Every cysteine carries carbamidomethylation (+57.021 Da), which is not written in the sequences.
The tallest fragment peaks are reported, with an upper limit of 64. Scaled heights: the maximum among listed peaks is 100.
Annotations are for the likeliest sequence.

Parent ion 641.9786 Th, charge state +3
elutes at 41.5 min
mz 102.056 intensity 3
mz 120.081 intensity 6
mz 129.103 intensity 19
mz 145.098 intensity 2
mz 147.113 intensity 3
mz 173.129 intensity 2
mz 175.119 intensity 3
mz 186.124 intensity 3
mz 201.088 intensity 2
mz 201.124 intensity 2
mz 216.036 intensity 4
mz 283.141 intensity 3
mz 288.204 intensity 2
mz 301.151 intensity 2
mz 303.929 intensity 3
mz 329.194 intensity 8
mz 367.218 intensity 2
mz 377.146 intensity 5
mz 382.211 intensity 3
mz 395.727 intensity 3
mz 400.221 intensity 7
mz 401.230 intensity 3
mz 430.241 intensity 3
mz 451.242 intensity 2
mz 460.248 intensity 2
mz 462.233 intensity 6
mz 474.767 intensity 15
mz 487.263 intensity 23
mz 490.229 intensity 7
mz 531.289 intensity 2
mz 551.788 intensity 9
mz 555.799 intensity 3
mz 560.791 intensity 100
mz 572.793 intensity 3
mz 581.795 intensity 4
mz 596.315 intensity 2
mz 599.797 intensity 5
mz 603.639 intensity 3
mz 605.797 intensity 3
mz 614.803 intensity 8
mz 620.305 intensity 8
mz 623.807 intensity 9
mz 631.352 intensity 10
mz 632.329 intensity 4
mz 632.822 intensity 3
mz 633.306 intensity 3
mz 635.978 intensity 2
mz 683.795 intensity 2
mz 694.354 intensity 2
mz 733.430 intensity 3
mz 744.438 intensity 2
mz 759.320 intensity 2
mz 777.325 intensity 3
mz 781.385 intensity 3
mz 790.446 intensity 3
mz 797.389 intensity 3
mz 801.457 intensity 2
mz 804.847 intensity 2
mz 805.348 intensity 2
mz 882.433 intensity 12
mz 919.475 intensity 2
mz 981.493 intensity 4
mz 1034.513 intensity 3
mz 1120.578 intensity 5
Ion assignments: 147.113 y1 +K, 733.430 y6, 367.218 y6++, 790.446 y7 +G, 395.727 y7++, 460.248 y8++ +E, 1034.513 y9 +D, 797.389 y14++, 603.639 y16+++ +SK, 777.325 b7, 129.103 y1-H2O, 451.242 y8-H2O++, 201.088 b4-NH3++, 759.320 b7-H2O, 635.978 p-H2O+++, 102.056 imm. E
Putative IDs:
1. DSKSEETLDEGPPKYTK	strong, 90%
Formula: C82H130N20O33
Calculated mass: 1922.9109 Da
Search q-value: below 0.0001
From protein: Peptidyl-prolyl cis-trans isomerase FKBP3 (Fkbp3, Q62446)
Species: Mus musculus
Neutral mass: 1922.914 Da
Order not shown by the fragments: S2-K3, S4-T7, P12-T16
Likely interfering peptide: GDKVTSYGGELR [z=2] - 175.119 y1, 288.204 y2, 301.151 b3, 400.221 b4, 531.289 y5, 694.354 y6, 781.385 y7, 882.433 y8

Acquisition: Origin (species): Mus musculus. Proteolysis was carried out with trypsin. Run on Q Exactive HF-X, fragmented with HCD.